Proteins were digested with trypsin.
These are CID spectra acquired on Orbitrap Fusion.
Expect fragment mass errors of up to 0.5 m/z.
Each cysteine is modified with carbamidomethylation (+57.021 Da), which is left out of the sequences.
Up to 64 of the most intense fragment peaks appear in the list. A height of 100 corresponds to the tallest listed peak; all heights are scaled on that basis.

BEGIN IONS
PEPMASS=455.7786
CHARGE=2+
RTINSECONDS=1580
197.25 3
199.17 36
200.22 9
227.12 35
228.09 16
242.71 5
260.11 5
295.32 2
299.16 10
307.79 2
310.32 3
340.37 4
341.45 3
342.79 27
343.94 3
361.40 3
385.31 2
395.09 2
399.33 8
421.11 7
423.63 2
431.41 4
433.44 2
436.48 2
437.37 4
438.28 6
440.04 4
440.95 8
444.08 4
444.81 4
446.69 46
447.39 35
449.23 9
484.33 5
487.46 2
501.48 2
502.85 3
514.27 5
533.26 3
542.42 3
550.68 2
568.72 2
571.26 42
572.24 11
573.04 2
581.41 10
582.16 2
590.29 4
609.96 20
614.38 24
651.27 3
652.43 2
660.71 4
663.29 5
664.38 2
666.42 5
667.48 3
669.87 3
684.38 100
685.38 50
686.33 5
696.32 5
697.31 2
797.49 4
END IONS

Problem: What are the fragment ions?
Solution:
- 199.17: a2
- 227.12: b2
- 340.37: b3
- 342.79: y6^2
- 385.31: y3
- 399.33: y7^2
- 446.69: precursor-H2O^2
- 514.27: y4
- 571.26: y5
- 572.24: y5 iso1
- 663.29: b6
- 664.38: b6 iso1
- 666.42: y6-H2O
- 667.48: y6-H2O iso1
- 684.38: y6
- 685.38: y6 iso1
- 797.49: y7

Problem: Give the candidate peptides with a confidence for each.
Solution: LLIGEHTK
Confidence: 99%

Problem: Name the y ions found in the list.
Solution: y3, y4, y5, y6 and y7.

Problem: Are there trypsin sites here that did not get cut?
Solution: Count: 0.

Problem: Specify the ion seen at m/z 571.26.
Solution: The ion observed at m/z 571.26 is y5. It represents the last 5 residues (GEHTK), charge 1+.

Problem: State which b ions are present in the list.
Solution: b2, b3 and b6.